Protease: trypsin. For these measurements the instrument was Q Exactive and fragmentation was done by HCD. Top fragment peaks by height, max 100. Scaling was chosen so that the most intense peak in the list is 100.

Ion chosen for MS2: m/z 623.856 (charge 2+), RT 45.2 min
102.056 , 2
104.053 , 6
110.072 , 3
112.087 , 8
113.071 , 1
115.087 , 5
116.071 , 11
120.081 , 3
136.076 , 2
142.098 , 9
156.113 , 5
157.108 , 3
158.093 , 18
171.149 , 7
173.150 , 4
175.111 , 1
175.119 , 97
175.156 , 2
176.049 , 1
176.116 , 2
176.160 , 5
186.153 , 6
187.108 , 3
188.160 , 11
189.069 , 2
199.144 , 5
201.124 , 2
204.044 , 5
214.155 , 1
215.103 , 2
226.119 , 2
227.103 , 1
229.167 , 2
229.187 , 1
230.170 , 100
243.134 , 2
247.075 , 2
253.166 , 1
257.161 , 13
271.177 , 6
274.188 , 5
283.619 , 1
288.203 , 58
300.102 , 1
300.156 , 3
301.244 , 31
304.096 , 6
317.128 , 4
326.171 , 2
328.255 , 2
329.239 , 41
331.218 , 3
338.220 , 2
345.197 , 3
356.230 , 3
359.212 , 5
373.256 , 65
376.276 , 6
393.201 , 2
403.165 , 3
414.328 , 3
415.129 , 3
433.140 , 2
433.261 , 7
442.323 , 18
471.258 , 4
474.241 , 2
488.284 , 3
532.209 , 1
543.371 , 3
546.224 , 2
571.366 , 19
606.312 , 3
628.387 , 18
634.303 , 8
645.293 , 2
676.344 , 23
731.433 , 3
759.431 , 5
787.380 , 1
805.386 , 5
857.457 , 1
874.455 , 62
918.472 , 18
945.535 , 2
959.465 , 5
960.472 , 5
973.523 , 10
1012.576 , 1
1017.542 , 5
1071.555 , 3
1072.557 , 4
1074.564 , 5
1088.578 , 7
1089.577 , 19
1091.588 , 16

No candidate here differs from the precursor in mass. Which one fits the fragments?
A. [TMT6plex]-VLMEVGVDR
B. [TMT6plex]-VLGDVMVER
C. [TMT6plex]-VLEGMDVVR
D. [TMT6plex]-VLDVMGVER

(C)

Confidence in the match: 99%
Matched peaks: 230.170 (intact tag), 175.119 (y1), 373.256 (y3), 874.455 (b6), 329.239 (b1), 301.244 (a1), 676.344 (y6), 571.366 (b3), 158.093 (y1-NH3), 442.323 (b2), 628.387 (b4), 918.472 (y8), 257.161 (y2-NH3), 973.523 (b7), 112.087 (Imm-R-NH3), 171.149 (VV-CO internal), 304.096 (GMD internal), 104.053 (Imm-M), 759.431 (b5), 199.144 (VV internal), 274.188 (y2), 805.386 (y7), 471.258 (y4-NH3), 731.433 (a5), 414.328 (a2), 157.108 (y1-H2O), 300.156 (LEG internal), 543.371 (a3), 187.108 (DV-CO internal), 488.284 (y4), 356.230 (y3-NH3), 403.165 (GMDV internal), 189.069 (GM internal), 102.056 (Imm-E), 433.140 (EGMD internal), 247.075 (MD internal), 243.134 (LE internal), 215.103 (DV internal), 787.380 (y7-H2O)